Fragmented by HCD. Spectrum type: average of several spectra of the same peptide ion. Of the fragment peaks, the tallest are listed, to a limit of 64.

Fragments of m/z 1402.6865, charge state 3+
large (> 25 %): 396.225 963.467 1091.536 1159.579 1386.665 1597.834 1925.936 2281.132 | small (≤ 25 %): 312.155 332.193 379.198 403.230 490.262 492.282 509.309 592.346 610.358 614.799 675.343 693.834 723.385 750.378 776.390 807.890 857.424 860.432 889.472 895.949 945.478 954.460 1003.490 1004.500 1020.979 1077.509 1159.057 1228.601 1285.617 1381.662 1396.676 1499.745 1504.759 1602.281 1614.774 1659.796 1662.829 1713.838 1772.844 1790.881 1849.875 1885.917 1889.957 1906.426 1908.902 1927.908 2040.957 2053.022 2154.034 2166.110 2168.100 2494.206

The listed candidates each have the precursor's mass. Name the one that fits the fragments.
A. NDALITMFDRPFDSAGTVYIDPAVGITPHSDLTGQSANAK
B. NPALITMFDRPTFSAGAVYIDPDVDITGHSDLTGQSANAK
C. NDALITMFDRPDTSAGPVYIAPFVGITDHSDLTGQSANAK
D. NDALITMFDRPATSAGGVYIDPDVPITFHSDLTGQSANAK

B, peptide NPALITMFDRPTFSAGAVYIDPDVDITGHSDLTGQSANAK.

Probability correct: 99%
Ions assigned:
m/z 312.155: internal-PDV
m/z 332.193: y3
m/z 379.198: b4-NH3
m/z 396.225: b4
m/z 403.230: y4
m/z 490.262: y5
m/z 492.282: b5-NH3
m/z 509.309: b5
m/z 592.346: b6-H2O
m/z 610.358: b6
m/z 614.799: y12^2
m/z 675.343: y7
m/z 693.834: y14^2
m/z 723.385: b7-H2O
m/z 750.378: y15^2
m/z 776.390: y8
m/z 807.890: y16^2
m/z 857.424: y17^2
m/z 860.432: b16^2
m/z 889.472: y9
m/z 895.949: b17^2
m/z 945.478: b18^2
m/z 954.460: y19-H2O^2
m/z 963.467: y19^2
m/z 1003.490: b9
m/z 1004.500: y10
m/z 1020.979: y20^2
m/z 1077.509: y21^2
m/z 1091.536: y11
m/z 1159.057: y22^2
m/z 1228.601: y12
m/z 1285.617: y13
m/z 1386.665: y14
m/z 1396.676: p-H2O^3
m/z 1499.745: y15
m/z 1504.759: b13
m/z 1602.281: y31^2
m/z 1614.774: y16
m/z 1659.796: y32^2
m/z 1662.829: b15
m/z 1713.838: y17
m/z 1790.881: b17
m/z 1889.957: b18
m/z 1908.902: y19-NH3
m/z 1925.936: y19
m/z 2040.957: y20
m/z 2053.022: b19
m/z 2154.034: y21
m/z 2166.110: b20
m/z 2281.132: b21